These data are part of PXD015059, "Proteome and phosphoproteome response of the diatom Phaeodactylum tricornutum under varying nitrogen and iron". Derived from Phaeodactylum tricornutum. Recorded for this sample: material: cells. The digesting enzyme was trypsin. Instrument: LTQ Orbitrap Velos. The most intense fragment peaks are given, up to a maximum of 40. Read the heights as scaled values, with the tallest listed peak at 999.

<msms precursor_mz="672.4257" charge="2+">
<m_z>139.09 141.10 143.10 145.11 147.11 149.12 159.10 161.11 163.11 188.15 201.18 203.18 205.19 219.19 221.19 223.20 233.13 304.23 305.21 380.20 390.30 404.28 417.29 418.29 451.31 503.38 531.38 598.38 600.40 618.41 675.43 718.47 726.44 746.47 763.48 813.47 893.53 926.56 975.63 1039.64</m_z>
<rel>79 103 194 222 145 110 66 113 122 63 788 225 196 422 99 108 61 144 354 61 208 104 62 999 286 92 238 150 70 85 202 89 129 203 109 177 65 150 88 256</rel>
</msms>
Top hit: (+304.21)-LLSGAFK(+304.21), 99%
Molecular formula: C49[13C]14H106N14[15N]2O15
Monoisotopic mass: 1342.8434 Da
Precursor mass error: -4.9 ppm
Explained intensity: 47%
Bonds covered: 6 of 6
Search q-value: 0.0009
Neutral mass: 1342.837 Da
Ions assigned: 451.31: y_1, 598.38: y_2, 726.44: y_4, 813.47: y_5, 926.56: y_6, 418.29: b_1, 531.38: b_2, 618.41: b_3, 675.43: b_4, 746.47: b_5, 893.53: b_6, 600.40: b_3-H2O, 390.30: a_1, 503.38: a_2, 718.47: a_5, 305.21: intact tag